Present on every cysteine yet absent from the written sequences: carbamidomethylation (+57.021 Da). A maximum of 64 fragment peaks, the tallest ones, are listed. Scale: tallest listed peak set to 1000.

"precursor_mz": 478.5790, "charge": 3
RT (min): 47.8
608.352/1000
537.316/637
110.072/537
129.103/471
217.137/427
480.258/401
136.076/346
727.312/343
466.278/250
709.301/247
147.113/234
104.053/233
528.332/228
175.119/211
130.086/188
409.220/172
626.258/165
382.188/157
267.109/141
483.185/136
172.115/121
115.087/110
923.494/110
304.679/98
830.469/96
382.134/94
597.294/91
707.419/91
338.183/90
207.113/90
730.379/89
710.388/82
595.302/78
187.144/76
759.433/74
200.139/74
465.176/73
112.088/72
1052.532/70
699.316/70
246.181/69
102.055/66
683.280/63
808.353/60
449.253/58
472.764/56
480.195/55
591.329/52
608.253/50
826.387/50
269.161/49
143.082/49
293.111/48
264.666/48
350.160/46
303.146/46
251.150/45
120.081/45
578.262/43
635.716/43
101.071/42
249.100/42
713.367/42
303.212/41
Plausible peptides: {"LDEM[Oxidation]LHAAAPPPR": "90%"}
Elemental formula: C62H100N18O19S; Theoretical neutral mass: 1432.7133 Da; Precursor error: +1.3 ppm; Intensity explained: 34%; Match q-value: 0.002; From protein: Transmembrane protein (LtaPh_3507500, A0A640KTG8); Residues: 10-22; Organism: Leishmania tarentolae; Measured neutral mass: 1432.715 Da
What each peak is:
y6 608.352
y5 537.316
immonium H 110.072
y4 466.278
immonium M 104.053
y1 175.119
y6++ 304.679
immonium R-NH3 112.088
immonium E 102.055
y4-NH3 449.253
y6-NH3 591.329
y5++ 269.161

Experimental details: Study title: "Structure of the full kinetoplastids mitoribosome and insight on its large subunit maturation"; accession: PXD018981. Species in the dataset: Leishmania tarentolae and Trypanosoma cruzi cruzi. Protease: trypsin. Instrument used: Q Exactive. Fragmentation used: HCD.